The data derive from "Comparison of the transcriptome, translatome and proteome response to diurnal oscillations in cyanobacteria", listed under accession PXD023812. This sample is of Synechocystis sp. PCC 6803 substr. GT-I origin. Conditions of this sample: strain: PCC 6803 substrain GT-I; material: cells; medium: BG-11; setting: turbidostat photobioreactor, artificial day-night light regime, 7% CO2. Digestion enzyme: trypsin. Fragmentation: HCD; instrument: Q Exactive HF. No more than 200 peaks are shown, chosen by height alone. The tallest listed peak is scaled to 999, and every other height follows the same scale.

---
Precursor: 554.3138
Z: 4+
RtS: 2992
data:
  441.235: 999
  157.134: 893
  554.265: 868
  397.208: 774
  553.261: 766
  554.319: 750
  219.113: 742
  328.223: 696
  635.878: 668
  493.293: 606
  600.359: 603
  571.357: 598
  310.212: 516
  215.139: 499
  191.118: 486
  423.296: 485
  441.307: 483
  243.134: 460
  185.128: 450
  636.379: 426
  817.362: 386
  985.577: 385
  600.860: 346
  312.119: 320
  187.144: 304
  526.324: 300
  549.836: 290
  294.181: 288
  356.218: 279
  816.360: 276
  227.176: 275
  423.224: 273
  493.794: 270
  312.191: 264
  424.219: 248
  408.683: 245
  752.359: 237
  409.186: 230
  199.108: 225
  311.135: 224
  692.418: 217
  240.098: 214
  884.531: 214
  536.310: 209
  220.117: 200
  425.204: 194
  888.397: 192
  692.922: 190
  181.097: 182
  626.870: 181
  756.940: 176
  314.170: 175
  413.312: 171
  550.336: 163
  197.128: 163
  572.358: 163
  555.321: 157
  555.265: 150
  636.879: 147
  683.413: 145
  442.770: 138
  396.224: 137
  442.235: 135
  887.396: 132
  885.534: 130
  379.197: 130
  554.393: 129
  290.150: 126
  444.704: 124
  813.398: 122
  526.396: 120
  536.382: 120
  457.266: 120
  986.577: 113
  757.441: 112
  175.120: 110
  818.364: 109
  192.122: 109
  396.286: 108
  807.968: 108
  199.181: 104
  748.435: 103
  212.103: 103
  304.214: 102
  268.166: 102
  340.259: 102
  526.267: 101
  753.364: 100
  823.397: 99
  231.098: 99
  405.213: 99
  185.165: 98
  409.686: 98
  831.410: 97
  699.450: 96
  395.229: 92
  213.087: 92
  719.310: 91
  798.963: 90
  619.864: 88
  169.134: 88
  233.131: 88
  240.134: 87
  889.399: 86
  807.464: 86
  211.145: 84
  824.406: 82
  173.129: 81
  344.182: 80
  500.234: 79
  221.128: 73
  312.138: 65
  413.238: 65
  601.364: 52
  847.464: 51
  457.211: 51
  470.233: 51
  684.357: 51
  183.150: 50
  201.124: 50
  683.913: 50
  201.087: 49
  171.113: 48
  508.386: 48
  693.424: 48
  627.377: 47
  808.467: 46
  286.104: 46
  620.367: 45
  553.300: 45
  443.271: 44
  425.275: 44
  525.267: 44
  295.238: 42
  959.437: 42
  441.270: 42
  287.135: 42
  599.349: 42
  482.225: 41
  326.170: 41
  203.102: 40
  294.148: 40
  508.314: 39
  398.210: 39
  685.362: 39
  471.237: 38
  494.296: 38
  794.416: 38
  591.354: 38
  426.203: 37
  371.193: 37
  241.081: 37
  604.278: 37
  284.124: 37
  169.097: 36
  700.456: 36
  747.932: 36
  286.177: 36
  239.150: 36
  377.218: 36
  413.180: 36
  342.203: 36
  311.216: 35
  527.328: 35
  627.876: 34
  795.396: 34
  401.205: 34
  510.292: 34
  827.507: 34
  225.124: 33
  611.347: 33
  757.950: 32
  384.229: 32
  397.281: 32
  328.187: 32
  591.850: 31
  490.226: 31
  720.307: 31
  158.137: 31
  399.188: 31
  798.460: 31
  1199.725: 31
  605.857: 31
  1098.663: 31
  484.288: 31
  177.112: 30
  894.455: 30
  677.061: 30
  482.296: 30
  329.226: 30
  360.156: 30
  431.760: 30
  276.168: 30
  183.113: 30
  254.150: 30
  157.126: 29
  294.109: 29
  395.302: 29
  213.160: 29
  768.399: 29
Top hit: ALESSLTELATITGQKPVVTR
Match confidence: high, 99%
Other possibilities: none
Calculated mass: 2213.2267 Da
Precursor mass error: -0.3 ppm
Species: Synechocystis sp.
Precursor neutral mass: 2213.226 Da
Order not shown by the fragments: A1-L2, S5-L6, P17-V19
Peaks accounted for: [(157.134, "a2"), (158.137, "a2 iso1"), (175.120, "y1"), (185.128, "b2"), (268.166, "int. LAT-H2O"), (276.168, "y2"), (286.177, "int. LAT"), (287.135, "int. TGQ"), (314.170, "b3"), (326.170, "int. LTE-H2O"), (344.182, "int. LTE"), (401.205, "b4"), (442.770, "y8²⁺"), (443.271, "y8²⁺ iso1"), (457.266, "int. LTEL"), (484.288, "y9-H2O²⁺"), (493.293, "y9²⁺"), (493.794, "y9²⁺ iso1"), (494.296, "y9²⁺ iso2"), (549.836, "y10²⁺"), (550.336, "y10²⁺ iso1"), (571.357, "y5"), (572.358, "y5 iso1"), (591.354, "y11-H2O²⁺"), (591.850, "y11-H2O²⁺ iso1"), (600.359, "y11²⁺"), (600.860, "y11²⁺ iso1"), (601.364, "y11²⁺ iso2"), (626.870, "y12-H2O²⁺"), (627.377, "y12-H2O²⁺ iso1"), (627.876, "y12-H2O²⁺ iso2"), (635.878, "y12²⁺"), (636.379, "y12²⁺ iso1"), (636.879, "y12²⁺ iso2"), (683.413, "y13-H2O²⁺"), (683.913, "y13-H2O²⁺ iso1"), (684.357, "b7-H2O"), (685.362, "b7-H2O iso1"), (692.418, "y13²⁺"), (692.922, "y13²⁺ iso1"), (693.424, "y13²⁺ iso2"), (699.450, "y6"), (700.456, "y6 iso1"), (747.932, "y14-H2O²⁺"), (756.940, "y14²⁺"), (757.441, "y14²⁺ iso1"), (757.950, "y14²⁺ iso2"), (798.460, "y15-H2O²⁺"), (807.464, "y15²⁺"), (807.968, "y15²⁺ iso1"), (808.467, "y15²⁺ iso2"), (813.398, "b8-H2O"), (827.507, "y7"), (831.410, "b8"), (884.531, "y8"), (885.534, "y8 iso1"), (985.577, "y9"), (986.577, "y9 iso1"), (1098.663, "y10")]